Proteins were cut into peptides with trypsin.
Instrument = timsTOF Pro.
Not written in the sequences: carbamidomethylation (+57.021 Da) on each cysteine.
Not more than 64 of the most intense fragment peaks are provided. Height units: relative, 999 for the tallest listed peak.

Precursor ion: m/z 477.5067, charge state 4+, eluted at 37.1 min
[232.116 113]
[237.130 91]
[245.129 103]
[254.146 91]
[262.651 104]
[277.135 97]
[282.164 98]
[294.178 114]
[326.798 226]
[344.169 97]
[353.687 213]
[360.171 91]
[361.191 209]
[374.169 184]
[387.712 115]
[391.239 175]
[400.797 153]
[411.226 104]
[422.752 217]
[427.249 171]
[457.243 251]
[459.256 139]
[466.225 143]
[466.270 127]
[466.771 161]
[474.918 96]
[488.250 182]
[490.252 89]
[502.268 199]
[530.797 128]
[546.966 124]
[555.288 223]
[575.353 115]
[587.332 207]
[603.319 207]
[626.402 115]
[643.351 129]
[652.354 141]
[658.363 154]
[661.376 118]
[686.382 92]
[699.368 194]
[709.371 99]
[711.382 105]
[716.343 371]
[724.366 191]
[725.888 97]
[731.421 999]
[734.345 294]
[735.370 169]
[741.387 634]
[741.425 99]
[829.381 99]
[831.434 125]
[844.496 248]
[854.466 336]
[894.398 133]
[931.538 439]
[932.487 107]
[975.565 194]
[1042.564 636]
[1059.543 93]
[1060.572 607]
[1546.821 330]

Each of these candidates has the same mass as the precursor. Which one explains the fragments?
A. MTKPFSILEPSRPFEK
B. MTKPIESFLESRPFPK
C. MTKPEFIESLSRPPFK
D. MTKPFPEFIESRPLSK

Select C (MTKPEFIESLSRPPFK). Ion types: b and y; matched: 2 for A, 5 for B, 13 for C and 3 for D.

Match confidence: confident
Labelled peaks:
731.421  y6
1042.564  y9-18
1060.572  y9
931.538  y8
716.343  b6-18
1546.821  y13
734.345  b6
844.496  y7
422.752  y7^2
361.191  b3
587.332  y10^2
502.268  int KPEF
374.169  int PEF
391.239  y3
652.354  y11-17^2
530.797  y9^2
466.270  y8^2
294.178  y2
245.129  int PF
344.169  b3-17